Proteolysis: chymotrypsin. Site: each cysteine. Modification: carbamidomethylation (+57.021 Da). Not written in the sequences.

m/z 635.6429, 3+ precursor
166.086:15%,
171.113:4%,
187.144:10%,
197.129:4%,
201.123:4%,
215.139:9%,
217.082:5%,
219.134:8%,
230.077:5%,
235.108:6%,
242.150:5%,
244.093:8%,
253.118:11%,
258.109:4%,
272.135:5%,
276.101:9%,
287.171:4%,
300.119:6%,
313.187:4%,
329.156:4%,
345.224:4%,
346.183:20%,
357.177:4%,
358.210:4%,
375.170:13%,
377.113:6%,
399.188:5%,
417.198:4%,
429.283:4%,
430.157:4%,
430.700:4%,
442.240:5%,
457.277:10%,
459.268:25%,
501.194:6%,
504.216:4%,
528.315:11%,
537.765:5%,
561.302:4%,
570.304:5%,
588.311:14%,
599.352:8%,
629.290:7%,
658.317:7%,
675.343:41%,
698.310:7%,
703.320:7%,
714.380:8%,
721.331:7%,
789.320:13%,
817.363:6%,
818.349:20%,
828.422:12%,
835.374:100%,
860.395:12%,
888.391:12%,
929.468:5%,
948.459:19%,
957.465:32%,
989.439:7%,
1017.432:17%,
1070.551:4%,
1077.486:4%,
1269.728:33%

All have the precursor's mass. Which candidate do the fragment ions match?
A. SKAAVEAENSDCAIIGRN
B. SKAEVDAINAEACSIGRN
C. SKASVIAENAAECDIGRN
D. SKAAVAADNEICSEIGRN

Answer: D

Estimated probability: 0.99
Peak labels: internal-AV at 171.113, internal-SE at 217.082, internal-DN at 230.077, internal-AAV at 242.150, internal-NE at 244.093, internal-AAD at 258.109, y2-17 at 272.135, b3 at 287.171, internal-AAVA at 313.187, y3-17 at 329.156, y3 at 346.183, internal-NEI at 357.177, b4 at 358.210, internal-CSE at 377.113, a5 at 429.283, internal-ADNE at 430.157, y4-17 at 442.240, b5 at 457.277, y4 at 459.268, b6 at 528.315, y5-18 at 570.304, y5 at 588.311, b7 at 599.352, y6-17 at 658.317, y6 at 675.343, b8 at 714.380, y7-18 at 817.363, y7-17 at 818.349, b9 at 828.422, y7 at 835.374, a10 at 929.468, y8 at 948.459, b10 at 957.465, b11 at 1070.551